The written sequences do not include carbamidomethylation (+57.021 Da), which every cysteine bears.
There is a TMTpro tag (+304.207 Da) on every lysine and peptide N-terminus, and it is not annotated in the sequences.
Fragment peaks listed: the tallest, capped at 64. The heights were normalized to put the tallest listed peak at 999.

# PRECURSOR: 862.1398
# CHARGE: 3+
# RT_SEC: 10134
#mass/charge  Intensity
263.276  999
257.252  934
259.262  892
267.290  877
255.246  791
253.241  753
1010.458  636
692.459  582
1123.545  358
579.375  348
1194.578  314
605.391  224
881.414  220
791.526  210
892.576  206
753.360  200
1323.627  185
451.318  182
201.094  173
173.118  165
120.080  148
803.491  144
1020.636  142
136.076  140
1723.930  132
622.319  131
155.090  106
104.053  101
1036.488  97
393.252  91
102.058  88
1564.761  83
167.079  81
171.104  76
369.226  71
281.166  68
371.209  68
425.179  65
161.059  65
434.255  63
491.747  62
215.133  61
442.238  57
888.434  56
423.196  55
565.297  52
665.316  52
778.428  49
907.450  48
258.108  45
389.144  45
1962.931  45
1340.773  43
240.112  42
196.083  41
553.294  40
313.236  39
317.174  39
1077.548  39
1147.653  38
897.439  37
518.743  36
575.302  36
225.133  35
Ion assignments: y(1)+ (451.318); y(2)+ (579.375); y(3)+ (692.459); y(4)+ (791.526); y(5)+ (892.576); y(6)+ (1020.636); b(1)+ (434.255); b(2)+ (565.297); b(3)+ (622.319); b(4)+ (753.360); b(5)+ (881.414); b(6)+ (1010.458); b(7)+ (1123.545); b(8)+ (1194.578); b(9)+ (1323.627); b(11)+ (1564.761); imm. M (104.053)
Peptide call: EMGMQELAEQLQTVIQK, high, 99%
Elemental formula: C99[13C]14H192N24[15N]4O35S2 | Error: +3.0 ppm | Cleavages seen: 15 of 16 | Species: Cricetulus griseus | Observed mass: 2583.398 Da

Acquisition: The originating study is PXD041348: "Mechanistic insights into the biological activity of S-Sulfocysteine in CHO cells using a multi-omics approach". Derived from Cricetulus griseus. The sample: run type: fraction series; strain: CHO-K1 GS; material: cells; extract: tryptic peptides, high pH reversed-phase fraction; fraction: fraction 3. The enzyme used for digestion was trypsin. The mass spectrometer used for acquisition was timsTOF Pro.